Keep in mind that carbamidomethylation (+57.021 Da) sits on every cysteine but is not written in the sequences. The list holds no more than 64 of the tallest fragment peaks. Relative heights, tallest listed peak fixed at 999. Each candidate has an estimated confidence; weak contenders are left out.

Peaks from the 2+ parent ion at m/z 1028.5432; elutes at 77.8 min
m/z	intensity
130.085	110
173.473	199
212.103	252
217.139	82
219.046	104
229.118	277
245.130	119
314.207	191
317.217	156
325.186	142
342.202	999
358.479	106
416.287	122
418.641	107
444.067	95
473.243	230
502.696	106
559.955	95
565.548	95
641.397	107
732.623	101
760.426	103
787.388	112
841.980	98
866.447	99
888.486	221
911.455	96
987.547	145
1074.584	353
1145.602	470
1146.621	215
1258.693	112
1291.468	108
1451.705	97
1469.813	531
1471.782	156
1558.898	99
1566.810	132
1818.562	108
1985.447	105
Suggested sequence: [Formyl]-TVLMNPNIASVQTNEVGLK (0.85)
Theoretical neutral mass: 2055.0670 Da; Error: +2.3 ppm; Bonds covered: 12 of 18; Protein match: Carbamoyl-phosphate synthase [ammonia], mitochondrial (Cps1, Q8C196); Location: 459-477; Neutral mass: 2055.072 Da; Order not fixed by the main ion series: T1-V2, P6-N7, T13-E15, G17-K19
Peak annotations: 317.22 (y3 +GLK) | 416.29 (y4 +V) | 760.43 (y7 +TNE) | 888.49 (y8 +Q) | 987.55 (y9 +V) | 1074.58 (y10 +S) | 1145.60 (y11 +A) | 1258.69 (y12 +I) | 1469.81 (y14 +PN) | 229.12 (b2 +[Formyl]-TV) | 342.20 (b3 +L) | 473.24 (b4 +M) | 911.46 (b8) | 130.09 (y1-NH3) | 1566.81 (y15-NH3) | 314.21 (a3) | 212.10 (internal-NP) | 245.13 (internal-LM) | 325.19 (internal-PNI)

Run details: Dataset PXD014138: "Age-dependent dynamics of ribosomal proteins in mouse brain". Taxon: Mus musculus. Recorded for this sample: strain: CD-1 IGS. Digestion: trypsin. The mass spectrometer was Orbitrap Fusion.